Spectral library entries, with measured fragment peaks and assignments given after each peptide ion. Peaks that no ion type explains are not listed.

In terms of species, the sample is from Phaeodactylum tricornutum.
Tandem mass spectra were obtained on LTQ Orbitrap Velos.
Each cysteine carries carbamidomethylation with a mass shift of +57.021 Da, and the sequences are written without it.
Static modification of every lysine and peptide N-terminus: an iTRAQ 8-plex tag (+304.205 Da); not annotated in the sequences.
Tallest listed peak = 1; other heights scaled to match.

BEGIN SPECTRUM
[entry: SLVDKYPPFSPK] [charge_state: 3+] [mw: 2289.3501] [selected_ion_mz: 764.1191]
m/z (Th)|RelativeIntensity|Ion
136.076|0.052|imm. Y
392.241|0.114|b1
451.319|0.097|y1
477.330|0.054|a2
488.790|0.695|y6(2+)
505.324|0.100|b2
548.368|0.493|y2
576.362|0.318|b5(2+)
604.396|0.140|b3
635.400|0.170|y3
657.895|0.952|b6(2+)
706.422|0.178|b7(2+)
719.421|0.333|b4
786.470|0.162|y8(2+)
828.475|0.057|b9(2+)
871.993|0.085|b10(2+)
879.522|0.295|y5
976.574|1.000|y6
1139.634|0.106|y7
1151.715|0.099|b5
1314.785|0.226|b6
END SPECTRUM
ID confidence: 99%

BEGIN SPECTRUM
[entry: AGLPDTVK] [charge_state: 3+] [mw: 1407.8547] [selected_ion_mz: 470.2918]
m/z (Th)|RelativeIntensity|Ion
185.091|0.085|int. PD-CO
213.086|0.286|int. PD
217.081|0.039|int. DT
296.123|0.205|int. PDT-H2O
305.208|0.119|intact tag
314.133|0.161|int. PDT
376.246|0.209|b1
423.250|0.044|y5-H2O(2+)
432.256|0.107|y5(2+)
433.266|0.867|b2
451.313|1.000|y1
518.355|0.364|a3
519.365|0.059|a3 13C
546.350|0.695|b3
550.382|0.206|y2
651.427|0.129|y3
758.432|0.153|b5
766.455|0.106|y4
841.460|0.128|b6-H2O
859.474|0.055|b6
863.500|0.043|y5
END SPECTRUM
ID confidence: 99%

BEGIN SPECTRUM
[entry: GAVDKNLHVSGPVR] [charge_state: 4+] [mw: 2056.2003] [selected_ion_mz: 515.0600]
m/z (Th)|RelativeIntensity|Ion
110.071|1.000|imm. H
175.119|0.259|y1
362.234|0.070|b1
371.240|0.072|y3
376.214|0.253|y7(2+)
428.262|0.155|y4
433.270|0.206|b2
470.953|0.104|y10(3+)
481.955|0.218|b8(3+)
510.799|0.100|precursor-NH3(4+)
532.337|0.076|b3
540.336|0.262|b5(2+)
562.996|0.073|b11(3+)
597.356|0.857|b6(2+)
614.362|0.930|y6
647.365|0.169|b4
653.898|0.854|b7(2+)
722.436|0.076|b8(2+)
751.422|0.413|y7
END SPECTRUM
ID confidence: 99%

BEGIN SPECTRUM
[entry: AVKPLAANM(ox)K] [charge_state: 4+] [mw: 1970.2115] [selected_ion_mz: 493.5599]
m/z (Th)|RelativeIntensity|Ion
183.149|0.126|int. PL-CO
211.144|0.076|int. PL
267.680|0.038|y2-CH4SO(2+)
282.181|0.081|int. PLA
299.679|0.022|y2(2+)
305.215|0.045|intact tag
353.218|0.020|int. PLAA
356.701|0.025|y3(2+)
376.247|0.114|b1
451.315|0.177|y1
454.309|1.000|b3(2+)
467.262|0.021|int. PLAAN
475.315|0.075|b2
534.351|0.039|y2-CH4SO
559.378|0.196|b5(2+)
594.897|0.168|b6(2+)
598.352|0.051|y2
630.415|0.104|b7(2+)
648.396|0.034|y3-CH4SO
687.438|0.072|b8(2+)
695.366|0.025|y3-NH3
712.394|0.045|y3
719.433|0.023|y4-CH4SO
783.430|0.024|y4
837.441|0.022|y5-NH3
854.468|0.020|y5
END SPECTRUM
ID confidence: 99%

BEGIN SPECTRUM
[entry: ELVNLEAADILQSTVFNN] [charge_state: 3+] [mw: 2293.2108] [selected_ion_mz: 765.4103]
m/z (Th)|RelativeIntensity|Ion
102.055|0.083|imm. E
133.061|0.293|y1
143.082|0.049|int. AA
198.086|0.036|int. QS-H2O
201.087|0.043|int. EA
201.123|0.120|int. TV
214.119|0.053|int. VN
216.097|0.038|int. QS
228.134|0.060|int. NL
229.093|0.041|y2-H2O
230.077|0.179|y2-NH3
242.150|0.179|int. LQ
243.134|0.053|int. LE
247.104|0.314|y2
258.108|0.163|int. AAD
262.119|0.175|int. FN
300.155|0.040|int. ADI
357.177|0.084|int. NLE
371.192|0.113|int. AADI
377.146|0.151|y3-NH3
387.151|0.076|int. EAAD
394.172|0.181|y3
416.215|0.039|int. QSTV
428.212|0.054|int. NLEA
434.251|0.240|b1
547.337|0.437|b2
646.404|0.616|b3
743.430|0.045|b4-NH3
760.448|1.000|b4
845.535|0.039|a5
873.532|0.455|b5
1002.574|0.452|b6
1073.612|0.243|b7
1144.651|0.119|b8
1242.657|0.046|b9-NH3
1259.674|0.918|b9
1372.761|0.192|b10
1485.849|0.166|b11
END SPECTRUM
ID confidence: 99%